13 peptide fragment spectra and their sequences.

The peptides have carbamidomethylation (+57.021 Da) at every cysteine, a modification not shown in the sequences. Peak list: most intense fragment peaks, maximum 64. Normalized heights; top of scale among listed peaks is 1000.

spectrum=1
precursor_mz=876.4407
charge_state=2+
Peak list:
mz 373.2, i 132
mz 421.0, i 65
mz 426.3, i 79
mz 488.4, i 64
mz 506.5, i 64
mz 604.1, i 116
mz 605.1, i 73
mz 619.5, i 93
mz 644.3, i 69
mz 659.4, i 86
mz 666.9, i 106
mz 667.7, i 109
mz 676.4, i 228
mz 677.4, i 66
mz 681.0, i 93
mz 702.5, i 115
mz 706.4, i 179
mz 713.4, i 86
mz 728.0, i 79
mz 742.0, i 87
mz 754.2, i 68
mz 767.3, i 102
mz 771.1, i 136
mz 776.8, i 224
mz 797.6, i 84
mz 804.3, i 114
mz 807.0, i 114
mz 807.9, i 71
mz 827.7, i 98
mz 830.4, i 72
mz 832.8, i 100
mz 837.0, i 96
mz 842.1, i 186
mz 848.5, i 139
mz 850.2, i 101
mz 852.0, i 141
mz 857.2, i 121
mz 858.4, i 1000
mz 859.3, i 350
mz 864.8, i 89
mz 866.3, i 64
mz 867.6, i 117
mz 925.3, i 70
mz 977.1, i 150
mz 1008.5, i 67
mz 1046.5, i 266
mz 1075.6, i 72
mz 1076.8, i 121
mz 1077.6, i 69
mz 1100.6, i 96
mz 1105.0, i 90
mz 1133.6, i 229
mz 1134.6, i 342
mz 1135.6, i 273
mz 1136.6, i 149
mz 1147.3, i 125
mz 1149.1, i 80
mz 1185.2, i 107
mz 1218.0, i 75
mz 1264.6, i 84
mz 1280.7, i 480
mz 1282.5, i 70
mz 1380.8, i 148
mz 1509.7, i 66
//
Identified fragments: y6 at 676.4; y10 at 1046.5; y11 +S at 1133.6; y12 +F at 1280.7; b3 +DQE at 373.2; b5 +VF at 619.5; b6 +S at 706.4; y6-NH3 at 659.4; b8-H2O at 858.4; parent-H2O^2+ at 867.6; y6 isotope at 677.4; b8-H2O isotope at 859.3
Call: DQEVFSGLTVAEITDK [90%]
Modifications: none

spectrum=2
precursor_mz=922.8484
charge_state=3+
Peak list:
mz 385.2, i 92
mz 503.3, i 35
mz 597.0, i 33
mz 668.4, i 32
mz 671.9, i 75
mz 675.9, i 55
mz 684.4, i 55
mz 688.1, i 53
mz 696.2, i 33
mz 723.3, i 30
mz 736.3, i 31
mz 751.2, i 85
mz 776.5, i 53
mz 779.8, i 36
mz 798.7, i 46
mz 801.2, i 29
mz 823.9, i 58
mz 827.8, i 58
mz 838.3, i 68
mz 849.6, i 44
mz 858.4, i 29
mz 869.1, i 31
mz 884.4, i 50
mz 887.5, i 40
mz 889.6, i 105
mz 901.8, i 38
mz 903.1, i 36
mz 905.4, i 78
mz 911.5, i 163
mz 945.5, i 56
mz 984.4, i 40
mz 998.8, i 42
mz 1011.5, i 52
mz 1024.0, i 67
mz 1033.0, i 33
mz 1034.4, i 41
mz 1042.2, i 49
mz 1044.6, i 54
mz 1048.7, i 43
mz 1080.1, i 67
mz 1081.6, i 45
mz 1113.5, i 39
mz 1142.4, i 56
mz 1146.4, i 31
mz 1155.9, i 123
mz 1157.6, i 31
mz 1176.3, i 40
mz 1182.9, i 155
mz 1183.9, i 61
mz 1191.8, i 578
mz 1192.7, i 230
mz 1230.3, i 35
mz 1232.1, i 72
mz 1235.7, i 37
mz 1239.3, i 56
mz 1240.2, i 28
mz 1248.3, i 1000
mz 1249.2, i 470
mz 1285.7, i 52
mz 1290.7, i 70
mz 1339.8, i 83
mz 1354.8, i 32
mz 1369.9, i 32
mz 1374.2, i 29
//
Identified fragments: y3 +IPR at 385.2; y6 +DLA at 684.4; y8 +SS at 858.4; y9 +S at 945.5; b18^2+ at 911.5; b20^2+ +SS at 998.8; b21^2+ +S at 1042.2; b23^2+ +DL at 1155.9; b24^2+ +A at 1191.8; b25^2+ +I at 1248.3; b7-NH3 at 751.2; b24-H2O^2+ at 1182.9
Call: QILKPTSSAEEAAGLVLLSSSDLAIPR [90%]
Modifications: none

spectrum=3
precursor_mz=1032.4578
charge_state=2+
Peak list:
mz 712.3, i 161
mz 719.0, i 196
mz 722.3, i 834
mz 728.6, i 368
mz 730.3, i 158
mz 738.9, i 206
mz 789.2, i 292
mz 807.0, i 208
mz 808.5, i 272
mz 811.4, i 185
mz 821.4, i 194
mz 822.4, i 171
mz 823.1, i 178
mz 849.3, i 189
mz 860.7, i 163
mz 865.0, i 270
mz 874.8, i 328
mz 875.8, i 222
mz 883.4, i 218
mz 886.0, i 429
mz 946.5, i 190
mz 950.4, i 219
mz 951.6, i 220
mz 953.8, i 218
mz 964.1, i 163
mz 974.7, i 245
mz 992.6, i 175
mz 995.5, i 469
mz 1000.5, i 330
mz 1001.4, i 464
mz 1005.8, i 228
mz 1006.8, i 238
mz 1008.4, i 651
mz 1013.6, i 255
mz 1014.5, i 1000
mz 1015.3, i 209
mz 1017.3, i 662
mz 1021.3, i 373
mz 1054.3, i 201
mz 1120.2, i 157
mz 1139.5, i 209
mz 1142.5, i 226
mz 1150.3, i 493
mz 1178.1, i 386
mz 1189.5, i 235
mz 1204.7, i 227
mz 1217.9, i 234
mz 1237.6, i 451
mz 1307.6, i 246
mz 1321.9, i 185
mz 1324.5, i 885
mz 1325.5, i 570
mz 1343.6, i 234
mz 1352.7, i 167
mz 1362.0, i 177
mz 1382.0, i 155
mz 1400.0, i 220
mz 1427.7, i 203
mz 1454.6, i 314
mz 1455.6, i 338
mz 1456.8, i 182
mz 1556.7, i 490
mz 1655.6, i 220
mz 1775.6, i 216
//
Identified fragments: y6 at 722.3; y7 +V at 821.4; y8 +E at 950.4; y9 +A at 1021.3; y10 +E at 1150.3; y11 +S at 1237.6; y12 +S at 1324.5; y13 +M at 1455.6; y13^2+ at 728.6; y14 +T at 1556.7; y15 +V at 1655.6; y12-NH3 at 1307.6; a7 at 712.3; y12 isotope at 1325.5
Call: GFGFVTMSSEAEVNEAM(ox)NK [99%]
Modifications: oxidation on M17

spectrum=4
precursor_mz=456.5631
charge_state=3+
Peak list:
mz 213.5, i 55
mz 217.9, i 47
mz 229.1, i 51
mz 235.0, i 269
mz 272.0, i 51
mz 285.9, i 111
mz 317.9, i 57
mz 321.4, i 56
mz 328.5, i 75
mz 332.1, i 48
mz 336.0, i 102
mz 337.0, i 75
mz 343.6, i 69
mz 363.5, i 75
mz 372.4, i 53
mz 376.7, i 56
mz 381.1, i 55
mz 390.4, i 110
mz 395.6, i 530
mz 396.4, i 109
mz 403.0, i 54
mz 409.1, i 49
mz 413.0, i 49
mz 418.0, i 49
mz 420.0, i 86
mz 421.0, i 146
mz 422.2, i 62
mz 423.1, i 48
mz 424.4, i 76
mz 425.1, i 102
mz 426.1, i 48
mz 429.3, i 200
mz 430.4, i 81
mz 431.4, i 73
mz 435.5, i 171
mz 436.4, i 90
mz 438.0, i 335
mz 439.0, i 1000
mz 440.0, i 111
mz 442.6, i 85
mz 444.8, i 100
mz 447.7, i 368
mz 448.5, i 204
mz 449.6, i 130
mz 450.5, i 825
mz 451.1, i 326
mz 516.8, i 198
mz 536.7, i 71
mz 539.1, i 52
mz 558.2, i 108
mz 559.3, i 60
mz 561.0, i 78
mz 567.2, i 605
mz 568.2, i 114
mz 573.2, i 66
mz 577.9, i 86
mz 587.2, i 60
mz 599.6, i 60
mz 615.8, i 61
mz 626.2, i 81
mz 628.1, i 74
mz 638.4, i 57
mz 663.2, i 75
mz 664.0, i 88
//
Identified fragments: y8^2+ at 395.6; y10^2+ +LE at 516.8; y11^2+ +T at 567.2; b2 +SM(ox) at 235.0; b3 +T at 336.0
Call: SM(ox)TLEPPGAHGVR [90%]
Modifications: oxidation on M2

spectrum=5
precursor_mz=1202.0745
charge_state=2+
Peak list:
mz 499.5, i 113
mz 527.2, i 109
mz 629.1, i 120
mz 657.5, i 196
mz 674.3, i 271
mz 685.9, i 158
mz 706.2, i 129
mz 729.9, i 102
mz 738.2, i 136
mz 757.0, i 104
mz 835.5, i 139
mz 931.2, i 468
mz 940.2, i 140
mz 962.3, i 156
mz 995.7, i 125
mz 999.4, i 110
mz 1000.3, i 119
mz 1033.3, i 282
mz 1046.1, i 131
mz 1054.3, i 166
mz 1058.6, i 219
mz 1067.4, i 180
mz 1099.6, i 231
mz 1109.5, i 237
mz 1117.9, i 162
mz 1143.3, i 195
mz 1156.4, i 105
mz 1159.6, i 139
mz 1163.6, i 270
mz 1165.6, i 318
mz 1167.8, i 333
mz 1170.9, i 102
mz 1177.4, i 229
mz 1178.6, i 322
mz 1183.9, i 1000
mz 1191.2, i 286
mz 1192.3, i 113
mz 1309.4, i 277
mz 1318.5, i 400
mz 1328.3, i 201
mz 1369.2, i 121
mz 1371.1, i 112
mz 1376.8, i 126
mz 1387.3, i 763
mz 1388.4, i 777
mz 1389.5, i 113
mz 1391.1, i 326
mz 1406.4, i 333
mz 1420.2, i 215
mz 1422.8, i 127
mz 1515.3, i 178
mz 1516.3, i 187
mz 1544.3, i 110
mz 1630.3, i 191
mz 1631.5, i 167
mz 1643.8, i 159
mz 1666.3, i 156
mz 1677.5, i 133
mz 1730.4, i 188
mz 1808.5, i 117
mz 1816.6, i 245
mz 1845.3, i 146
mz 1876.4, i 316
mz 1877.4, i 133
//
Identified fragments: y9 at 1033.3; y11 +GT at 1191.2; y13 +PV at 1387.3; y14 +Q at 1515.3; y15 +D at 1630.3; y17 +FV at 1876.4; b5 at 527.2; b6 +F at 674.3; b9-NH3 at 999.4; y11 isotope at 1192.3; y13 isotope at 1388.4; y14 isotope at 1516.3; y15 isotope at 1631.5; y17 isotope at 1877.4
Call: VSNIIFVDQPVGTGFSYSSDDR [90%]
Modifications: none

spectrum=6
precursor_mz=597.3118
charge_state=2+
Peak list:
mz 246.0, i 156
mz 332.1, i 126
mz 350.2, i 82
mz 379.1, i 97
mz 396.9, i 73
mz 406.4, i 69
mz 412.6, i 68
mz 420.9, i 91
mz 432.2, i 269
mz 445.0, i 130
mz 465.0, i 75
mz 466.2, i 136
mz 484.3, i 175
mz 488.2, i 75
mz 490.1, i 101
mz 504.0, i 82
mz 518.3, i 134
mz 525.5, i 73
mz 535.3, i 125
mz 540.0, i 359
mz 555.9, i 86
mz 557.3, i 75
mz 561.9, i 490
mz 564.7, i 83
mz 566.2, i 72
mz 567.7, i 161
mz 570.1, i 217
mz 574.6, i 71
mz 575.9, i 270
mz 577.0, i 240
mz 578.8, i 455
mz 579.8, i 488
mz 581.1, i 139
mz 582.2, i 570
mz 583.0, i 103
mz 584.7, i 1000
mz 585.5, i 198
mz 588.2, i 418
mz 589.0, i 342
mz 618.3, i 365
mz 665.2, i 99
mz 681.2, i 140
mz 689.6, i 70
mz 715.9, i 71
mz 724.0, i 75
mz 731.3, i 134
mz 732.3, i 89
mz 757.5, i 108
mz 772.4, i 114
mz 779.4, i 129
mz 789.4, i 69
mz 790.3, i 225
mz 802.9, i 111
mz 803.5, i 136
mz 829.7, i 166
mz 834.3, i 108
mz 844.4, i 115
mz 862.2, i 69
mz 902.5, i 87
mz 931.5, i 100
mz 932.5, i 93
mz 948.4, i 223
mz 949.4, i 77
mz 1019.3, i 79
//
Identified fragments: y2 +AR at 246.0; y4 +DE at 490.1; y5 +K at 618.3; y6 +I at 731.3; y7 +L at 844.4; y8 +S at 931.5; y9^2+ +F at 540.0; b3 +DFS at 350.2; b8 at 948.4; b9 +A at 1019.3; b3-H2O at 332.1; parent-H2O^2+ at 588.2; b8 isotope at 949.4
Call: DFSLIKDEAR [99%]
Modifications: none

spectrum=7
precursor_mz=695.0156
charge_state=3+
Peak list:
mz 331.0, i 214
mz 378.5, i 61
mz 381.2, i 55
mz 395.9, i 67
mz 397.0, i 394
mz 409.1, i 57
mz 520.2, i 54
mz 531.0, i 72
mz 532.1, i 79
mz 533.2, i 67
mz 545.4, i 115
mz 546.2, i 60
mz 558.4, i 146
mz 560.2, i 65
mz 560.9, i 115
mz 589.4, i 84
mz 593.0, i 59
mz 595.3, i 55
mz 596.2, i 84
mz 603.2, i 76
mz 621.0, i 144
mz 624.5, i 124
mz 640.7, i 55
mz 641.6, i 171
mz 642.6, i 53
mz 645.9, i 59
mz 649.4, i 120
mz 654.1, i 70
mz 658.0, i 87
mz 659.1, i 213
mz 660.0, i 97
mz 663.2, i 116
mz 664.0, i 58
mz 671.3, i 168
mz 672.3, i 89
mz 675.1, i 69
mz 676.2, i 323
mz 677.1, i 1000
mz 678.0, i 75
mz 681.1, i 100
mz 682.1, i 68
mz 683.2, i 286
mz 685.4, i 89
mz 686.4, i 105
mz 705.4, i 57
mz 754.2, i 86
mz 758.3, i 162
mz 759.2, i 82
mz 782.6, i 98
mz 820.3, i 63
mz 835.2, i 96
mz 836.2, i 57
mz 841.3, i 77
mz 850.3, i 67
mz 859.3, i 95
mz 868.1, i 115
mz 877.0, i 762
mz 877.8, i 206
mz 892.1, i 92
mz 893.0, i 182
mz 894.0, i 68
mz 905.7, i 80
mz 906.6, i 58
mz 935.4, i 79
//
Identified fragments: y3 +PSK at 331.0; y6 +LNI at 671.3; y7 +S at 758.3; y12^2+ at 624.5; y13^2+ +I at 681.1; y15^2+ +TT at 782.6; b5 at 520.2; b6 +T at 621.0; b8 +TI at 835.2; b13^2+ at 663.2; b16^2+ +SLN at 820.3; b17^2+ +I at 877.0; b15-H2O^2+ at 754.2; y6 isotope at 672.3; y7 isotope at 759.2; b8 isotope at 836.2
Call: VDTGFTTINGDGFSLNIPSK [99%]
Modifications: none

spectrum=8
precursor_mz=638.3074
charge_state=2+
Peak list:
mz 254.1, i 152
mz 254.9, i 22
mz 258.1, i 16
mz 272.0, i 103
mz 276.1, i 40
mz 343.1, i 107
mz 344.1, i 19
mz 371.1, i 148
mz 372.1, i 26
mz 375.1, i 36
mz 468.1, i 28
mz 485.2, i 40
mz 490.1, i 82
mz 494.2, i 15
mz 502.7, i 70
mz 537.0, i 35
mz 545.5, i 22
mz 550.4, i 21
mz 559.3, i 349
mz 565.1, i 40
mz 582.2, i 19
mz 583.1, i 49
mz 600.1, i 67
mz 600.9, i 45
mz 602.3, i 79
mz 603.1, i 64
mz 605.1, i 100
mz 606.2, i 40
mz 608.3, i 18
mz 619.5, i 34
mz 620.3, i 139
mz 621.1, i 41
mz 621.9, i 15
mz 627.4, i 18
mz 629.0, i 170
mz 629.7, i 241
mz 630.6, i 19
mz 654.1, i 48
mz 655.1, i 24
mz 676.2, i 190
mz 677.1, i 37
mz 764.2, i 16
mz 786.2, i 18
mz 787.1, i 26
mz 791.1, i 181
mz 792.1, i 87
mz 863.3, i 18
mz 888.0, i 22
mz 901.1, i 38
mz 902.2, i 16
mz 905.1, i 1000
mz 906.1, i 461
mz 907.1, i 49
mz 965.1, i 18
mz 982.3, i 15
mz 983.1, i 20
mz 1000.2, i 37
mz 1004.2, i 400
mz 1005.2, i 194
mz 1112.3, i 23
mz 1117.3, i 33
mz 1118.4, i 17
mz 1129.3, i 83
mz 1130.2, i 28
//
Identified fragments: y2 +EK at 276.1; y3 +V at 375.1; y4 +D at 490.1; y5 +D at 605.1; y6 +A at 676.2; y7 +D at 791.1; y8 +N at 905.1; y9 +V at 1004.2; y9^2+ at 502.7; y10 +L at 1117.3; y10^2+ at 559.3; b3 +ASL at 272.0; b4 +V at 371.1; b5 +N at 485.2; b6 +D at 600.1; b8 +AD at 786.2; b9 +D at 901.1; b10 +V at 1000.2; b11 +E at 1129.3; b3-H2O at 254.1; b5-NH3 at 468.1; b6-NH3 at 583.1; b7-NH3 at 654.1; b10-H2O at 982.3; b11-NH3 at 1112.3; a4 at 343.1; parent-H2O^2+ at 629.0; b4 isotope at 372.1; y5 isotope at 606.2; b7-NH3 isotope at 655.1; y6 isotope at 677.1; y7 isotope at 792.1; b9 isotope at 902.2; y8 isotope at 906.1; y9 isotope at 1005.2; y10 isotope at 1118.4; b11 isotope at 1130.2
Call: ASLVNDADDVEK [99%]
Modifications: none

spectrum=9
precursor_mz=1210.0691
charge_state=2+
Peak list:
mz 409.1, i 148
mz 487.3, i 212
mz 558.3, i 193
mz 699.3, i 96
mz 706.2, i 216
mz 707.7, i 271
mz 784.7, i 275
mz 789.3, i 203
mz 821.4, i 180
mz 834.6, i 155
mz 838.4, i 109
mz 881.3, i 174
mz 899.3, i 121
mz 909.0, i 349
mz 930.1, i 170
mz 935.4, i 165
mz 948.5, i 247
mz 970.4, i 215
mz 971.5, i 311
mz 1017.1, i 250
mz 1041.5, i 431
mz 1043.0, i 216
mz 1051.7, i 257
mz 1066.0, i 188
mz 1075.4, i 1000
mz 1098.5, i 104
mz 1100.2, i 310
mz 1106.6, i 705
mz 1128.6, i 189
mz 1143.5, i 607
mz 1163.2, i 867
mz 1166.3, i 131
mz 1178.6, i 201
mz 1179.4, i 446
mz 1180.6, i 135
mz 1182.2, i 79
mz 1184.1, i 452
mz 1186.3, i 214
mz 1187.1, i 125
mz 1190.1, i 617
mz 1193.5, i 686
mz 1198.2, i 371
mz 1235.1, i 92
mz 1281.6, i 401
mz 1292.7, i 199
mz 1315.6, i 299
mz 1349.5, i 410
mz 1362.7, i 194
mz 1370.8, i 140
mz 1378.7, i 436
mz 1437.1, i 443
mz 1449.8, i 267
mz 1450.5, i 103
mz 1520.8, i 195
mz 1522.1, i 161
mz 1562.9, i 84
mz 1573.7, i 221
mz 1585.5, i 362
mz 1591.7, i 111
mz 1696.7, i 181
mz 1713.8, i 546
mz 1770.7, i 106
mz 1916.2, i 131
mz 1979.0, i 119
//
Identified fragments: y3 +FDK at 409.1; y8 at 834.6; y9 +T at 935.4; y11 +QD at 1178.6; y13 +SL at 1378.7; y14 +A at 1449.8; y15 +A at 1520.8; y16 +A at 1591.7; b4 at 487.3; b5 +A at 558.3; b9 at 899.3; b10 +A at 970.4; b11 +A at 1041.5; b12 +S at 1128.6; b18 at 1713.8; y16-H2O at 1573.7; b9-H2O at 881.3; b18-NH3 at 1696.7
Call: (ac)-ADEEAAAQAAASLQDTGAPTVFDK [99%]
Modifications: acetylation on the N-terminus

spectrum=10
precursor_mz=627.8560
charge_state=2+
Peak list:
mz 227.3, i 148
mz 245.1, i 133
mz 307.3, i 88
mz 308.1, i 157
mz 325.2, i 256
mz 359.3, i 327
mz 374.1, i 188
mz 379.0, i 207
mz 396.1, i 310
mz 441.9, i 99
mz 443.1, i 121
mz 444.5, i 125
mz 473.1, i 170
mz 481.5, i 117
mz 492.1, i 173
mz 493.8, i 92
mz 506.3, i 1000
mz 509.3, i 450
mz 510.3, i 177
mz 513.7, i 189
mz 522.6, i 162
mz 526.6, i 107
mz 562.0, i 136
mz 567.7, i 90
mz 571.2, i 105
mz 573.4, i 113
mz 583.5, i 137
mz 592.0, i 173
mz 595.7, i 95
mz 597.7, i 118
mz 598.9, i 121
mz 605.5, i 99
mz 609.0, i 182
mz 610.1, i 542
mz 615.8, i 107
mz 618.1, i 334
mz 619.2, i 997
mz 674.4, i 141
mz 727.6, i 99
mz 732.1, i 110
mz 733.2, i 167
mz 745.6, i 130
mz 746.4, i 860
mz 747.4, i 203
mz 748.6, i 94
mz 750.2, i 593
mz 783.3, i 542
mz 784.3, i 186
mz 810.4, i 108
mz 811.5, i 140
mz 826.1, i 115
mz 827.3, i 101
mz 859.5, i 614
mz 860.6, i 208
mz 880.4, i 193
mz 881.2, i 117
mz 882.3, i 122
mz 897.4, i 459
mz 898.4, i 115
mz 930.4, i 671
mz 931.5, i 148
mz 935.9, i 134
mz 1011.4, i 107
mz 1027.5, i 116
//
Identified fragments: y7 at 746.4; y8 +L at 859.5; y9 +A at 930.4; b4 at 396.1; b5 +L at 509.3; b3-NH3 at 308.1; b3 or y6^2+ at 325.2; parent-H2O^2+ at 619.2; b5 isotope at 510.3; y7 isotope at 747.4; y8 isotope at 860.6; y9 isotope at 931.5
Call: NPIALPSQISSK [99%]
Modifications: none

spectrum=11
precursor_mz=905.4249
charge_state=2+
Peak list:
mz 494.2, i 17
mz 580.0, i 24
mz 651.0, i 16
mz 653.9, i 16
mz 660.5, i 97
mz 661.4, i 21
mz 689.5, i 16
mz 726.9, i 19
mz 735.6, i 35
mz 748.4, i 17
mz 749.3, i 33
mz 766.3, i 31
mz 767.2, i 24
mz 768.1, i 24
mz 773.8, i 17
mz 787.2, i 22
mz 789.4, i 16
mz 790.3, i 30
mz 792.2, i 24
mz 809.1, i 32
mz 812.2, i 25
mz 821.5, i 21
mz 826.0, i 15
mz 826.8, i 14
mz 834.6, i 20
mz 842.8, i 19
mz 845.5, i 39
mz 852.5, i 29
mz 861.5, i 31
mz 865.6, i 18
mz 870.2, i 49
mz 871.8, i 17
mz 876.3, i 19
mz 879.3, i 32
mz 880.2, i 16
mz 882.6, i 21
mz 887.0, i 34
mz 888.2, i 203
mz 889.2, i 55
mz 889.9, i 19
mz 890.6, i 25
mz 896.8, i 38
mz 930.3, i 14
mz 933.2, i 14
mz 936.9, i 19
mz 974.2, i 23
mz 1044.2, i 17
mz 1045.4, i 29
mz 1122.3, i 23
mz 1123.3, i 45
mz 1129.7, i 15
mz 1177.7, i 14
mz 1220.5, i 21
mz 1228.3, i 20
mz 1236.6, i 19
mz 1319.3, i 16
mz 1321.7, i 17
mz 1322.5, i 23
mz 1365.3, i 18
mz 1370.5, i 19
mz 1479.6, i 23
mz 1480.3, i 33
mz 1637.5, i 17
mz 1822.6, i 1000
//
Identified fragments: y7 at 766.3; y8 +I at 879.3; y8-H2O at 861.5; a6 at 660.5; y8 isotope at 880.2
Call: VDVDQMNEISNAYGVR [90%]
Modifications: none

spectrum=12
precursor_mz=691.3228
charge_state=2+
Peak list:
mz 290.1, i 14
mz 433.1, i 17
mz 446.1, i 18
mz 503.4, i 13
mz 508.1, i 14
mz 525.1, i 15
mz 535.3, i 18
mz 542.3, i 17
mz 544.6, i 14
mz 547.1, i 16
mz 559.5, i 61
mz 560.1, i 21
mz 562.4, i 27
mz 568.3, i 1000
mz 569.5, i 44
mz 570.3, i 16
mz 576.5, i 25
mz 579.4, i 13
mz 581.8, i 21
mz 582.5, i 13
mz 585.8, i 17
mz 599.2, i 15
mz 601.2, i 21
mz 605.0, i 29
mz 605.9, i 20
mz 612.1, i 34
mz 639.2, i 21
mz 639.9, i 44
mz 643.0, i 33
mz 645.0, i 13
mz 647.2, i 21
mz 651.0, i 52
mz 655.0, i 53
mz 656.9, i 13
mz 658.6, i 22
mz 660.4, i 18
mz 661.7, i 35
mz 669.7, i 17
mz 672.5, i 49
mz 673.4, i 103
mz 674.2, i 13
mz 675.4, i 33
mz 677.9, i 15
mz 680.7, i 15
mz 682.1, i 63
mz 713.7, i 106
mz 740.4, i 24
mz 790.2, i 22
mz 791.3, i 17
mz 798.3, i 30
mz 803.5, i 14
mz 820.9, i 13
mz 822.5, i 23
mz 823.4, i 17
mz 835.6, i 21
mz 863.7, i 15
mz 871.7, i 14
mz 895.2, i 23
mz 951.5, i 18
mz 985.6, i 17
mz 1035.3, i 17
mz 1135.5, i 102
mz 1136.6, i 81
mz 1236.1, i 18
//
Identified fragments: y6 at 675.4; y7 +F at 822.5; y10 +PSE at 1135.5; y10^2+ at 568.3; y10 isotope at 1136.6
Call: FVPSEFGNDVDR [90%]
Modifications: none

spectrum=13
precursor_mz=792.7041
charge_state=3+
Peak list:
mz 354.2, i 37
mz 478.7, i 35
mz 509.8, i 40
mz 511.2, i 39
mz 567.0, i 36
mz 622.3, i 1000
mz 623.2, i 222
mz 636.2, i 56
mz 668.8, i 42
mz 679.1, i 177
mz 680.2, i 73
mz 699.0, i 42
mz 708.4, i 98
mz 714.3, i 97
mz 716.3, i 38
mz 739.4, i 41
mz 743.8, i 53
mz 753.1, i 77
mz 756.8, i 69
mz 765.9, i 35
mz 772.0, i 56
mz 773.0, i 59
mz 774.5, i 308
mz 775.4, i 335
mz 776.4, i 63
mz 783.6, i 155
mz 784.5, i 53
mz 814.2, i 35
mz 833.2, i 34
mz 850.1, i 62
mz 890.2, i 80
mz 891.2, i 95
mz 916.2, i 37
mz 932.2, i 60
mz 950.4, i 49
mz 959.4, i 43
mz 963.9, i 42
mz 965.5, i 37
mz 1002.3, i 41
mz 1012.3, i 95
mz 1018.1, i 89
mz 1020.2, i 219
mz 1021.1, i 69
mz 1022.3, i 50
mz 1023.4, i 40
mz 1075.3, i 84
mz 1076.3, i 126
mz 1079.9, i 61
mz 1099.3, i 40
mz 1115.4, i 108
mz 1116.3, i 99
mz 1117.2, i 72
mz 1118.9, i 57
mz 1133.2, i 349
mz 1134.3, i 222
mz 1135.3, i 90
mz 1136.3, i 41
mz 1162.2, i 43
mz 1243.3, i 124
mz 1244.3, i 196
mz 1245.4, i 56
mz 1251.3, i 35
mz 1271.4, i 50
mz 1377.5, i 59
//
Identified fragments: y7 at 833.2; y8 +G at 890.2; y10 +GA at 1018.1; y11 +G at 1075.3; y13 +PA at 1243.3; y13^2+ at 622.3; y14^2+ +I at 679.1; y15^2+ +A at 714.3; b9 at 850.1; b11 +VA at 1020.2; b12 +I at 1133.2; b16^2+ at 708.4; b24^2+ at 1115.4; b10-NH3 at 932.2; b11-H2O at 1002.3; b11 isotope at 1021.1; b12 isotope at 1134.3
Call: GGSQGYDNAVAIPAGGAGDEEELAK [90%]
Modifications: none

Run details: The origin of the sample is Ceratopteris richardii. Proteins were subjected to digestion with trypsin. Spectrometer: Orbitrap Fusion. Fragments were measured at unit resolution, so match them within 0.5 m/z.